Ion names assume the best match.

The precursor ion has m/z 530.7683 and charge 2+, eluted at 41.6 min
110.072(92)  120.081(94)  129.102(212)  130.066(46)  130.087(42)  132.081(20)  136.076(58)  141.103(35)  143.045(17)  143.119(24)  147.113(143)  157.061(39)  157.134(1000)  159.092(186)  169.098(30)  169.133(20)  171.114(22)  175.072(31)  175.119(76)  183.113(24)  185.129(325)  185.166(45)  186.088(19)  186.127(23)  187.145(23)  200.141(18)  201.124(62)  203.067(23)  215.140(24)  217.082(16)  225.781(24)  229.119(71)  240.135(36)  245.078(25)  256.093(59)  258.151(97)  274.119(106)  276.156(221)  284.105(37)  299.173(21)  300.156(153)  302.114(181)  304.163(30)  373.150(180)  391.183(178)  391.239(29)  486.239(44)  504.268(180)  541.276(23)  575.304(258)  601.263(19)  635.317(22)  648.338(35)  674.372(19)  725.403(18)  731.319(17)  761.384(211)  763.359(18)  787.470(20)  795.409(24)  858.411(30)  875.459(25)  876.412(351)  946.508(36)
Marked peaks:
147.113	y1
276.156	y2
391.183	y3
504.268	y4
575.304	y5
761.384	y6
876.412	y7
185.129	b2
300.156	b3
486.239	b4
129.102	y1-H2O
130.087	y1-NH3
157.134	a2
201.124	int(LD-CO)
217.082	int(DE-CO)
229.119	int(LD)
245.078	int(DE)
274.119	int(DW-CO)
302.114	int(DW)
373.150	int(DWA)
159.092	immonium W
Interpretation: ALDWALDEK (99%)
Modified residues: none | Intensity explained: 74% | Bond coverage: 7 of 8 | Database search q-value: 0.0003 | Neutral mass: 1059.522 Da

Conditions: The digesting enzyme was trypsin. Peptide fragmentation: HCD.